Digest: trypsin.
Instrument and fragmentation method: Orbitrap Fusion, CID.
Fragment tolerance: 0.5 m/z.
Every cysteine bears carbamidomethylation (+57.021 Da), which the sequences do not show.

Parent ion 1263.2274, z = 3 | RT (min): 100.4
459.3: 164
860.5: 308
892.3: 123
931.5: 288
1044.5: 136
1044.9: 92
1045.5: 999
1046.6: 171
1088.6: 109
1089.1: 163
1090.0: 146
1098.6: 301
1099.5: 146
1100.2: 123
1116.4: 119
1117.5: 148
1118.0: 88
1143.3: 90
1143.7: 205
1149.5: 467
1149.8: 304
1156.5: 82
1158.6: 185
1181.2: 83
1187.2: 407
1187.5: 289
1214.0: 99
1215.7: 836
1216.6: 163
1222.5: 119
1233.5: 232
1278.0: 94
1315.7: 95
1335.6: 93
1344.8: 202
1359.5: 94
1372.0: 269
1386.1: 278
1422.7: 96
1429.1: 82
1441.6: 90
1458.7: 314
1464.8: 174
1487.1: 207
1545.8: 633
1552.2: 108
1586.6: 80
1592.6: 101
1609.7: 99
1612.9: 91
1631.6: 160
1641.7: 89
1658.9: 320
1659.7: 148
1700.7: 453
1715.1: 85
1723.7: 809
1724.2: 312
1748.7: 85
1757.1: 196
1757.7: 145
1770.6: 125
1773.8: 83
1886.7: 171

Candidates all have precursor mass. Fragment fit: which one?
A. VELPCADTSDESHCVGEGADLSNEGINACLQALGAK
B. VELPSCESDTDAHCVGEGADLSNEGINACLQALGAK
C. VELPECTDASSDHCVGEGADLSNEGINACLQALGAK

Final answer: B, VELPSCESDTDAHCVGEGADLSNEGINACLQALGAK.

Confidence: 0.99
Peak identities:
mz,ion
459.3,y5
860.5,y8
931.5,y9
1045.5,y10
1158.6,y11
1215.7,y12
1344.8,y13
1458.7,y14
1545.8,y15
1658.9,y16
1773.8,y17
1044.5,y21 2+
1335.6,y26 2+
1386.1,y27 2+
1487.1,y29 2+
1552.2,y30 2+
1631.6,y31 2+
1117.5,y32 3+
1723.7,y33 2+
1149.5,y33 3+
1187.2,y34 3+
1233.5,b11
1441.6,b13
1757.7,b16
1886.7,b17
1222.5,b23 2+
1315.7,b25 2+
1372.0,b26 2+
1429.1,b27 2+
1464.8,b28 2+
1757.1,b33 2+
1156.5,b22-H2O 2+
1278.0,b24-H2O 2+ or y25 2+
1592.6,b30-NH3 2+ or b30-H2O 2+
1700.7,b32 2+ or b15
1046.6,y10 13C
1216.6,y12 13C